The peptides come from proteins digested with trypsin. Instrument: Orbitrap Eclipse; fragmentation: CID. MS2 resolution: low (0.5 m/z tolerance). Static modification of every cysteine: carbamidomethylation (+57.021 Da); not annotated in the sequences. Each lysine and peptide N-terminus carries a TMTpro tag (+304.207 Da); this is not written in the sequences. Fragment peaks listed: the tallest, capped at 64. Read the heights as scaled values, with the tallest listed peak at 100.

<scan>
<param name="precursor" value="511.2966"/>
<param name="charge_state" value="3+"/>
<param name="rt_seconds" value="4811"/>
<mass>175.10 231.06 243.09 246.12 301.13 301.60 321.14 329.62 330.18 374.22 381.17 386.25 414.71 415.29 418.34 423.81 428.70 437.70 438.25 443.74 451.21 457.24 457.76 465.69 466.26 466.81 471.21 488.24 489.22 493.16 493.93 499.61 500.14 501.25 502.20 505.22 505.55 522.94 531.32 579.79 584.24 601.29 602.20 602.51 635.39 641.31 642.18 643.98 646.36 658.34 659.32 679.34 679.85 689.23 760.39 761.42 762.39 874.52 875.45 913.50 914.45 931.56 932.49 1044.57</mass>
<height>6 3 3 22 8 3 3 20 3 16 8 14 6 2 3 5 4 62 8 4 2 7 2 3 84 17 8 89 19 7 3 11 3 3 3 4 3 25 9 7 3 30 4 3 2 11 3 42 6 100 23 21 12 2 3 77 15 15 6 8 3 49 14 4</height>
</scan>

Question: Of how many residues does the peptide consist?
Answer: 11 amino acid residues.

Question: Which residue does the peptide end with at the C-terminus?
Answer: Arginine, i.e. R.

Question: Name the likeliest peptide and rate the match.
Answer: LIDDLGLNQAR [99%]

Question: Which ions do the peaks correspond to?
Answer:
658.34,y6
488.24,y4
466.26,b6²⁺
761.42,b4
437.70,b5²⁺
931.56,b6
643.98,b9²⁺
601.29,y5
522.94,b7²⁺
659.32,y6 M+1
246.12,y2
679.34,b10²⁺
329.62,y6²⁺
489.22,y4 M+1
374.22,y3
874.52,b5
762.39,b4 M+1
386.25,y7²⁺
932.49,b6 M+1
641.31,y6-NH3
531.32,b2
381.17,b4²⁺
471.21,y4-NH3
913.50,b6-H2O
301.13,y5²⁺
457.24,b6-H2O²⁺
579.79,b8²⁺
646.36,b3
175.10,y1
875.45,b5 M+1
443.74,y8²⁺
1044.57,b7
602.20,y5 M+1
428.70,b5-H2O²⁺
501.25,y9²⁺
418.34,b1
914.45,b6-H2O M+1
642.18,y6-NH3 M+1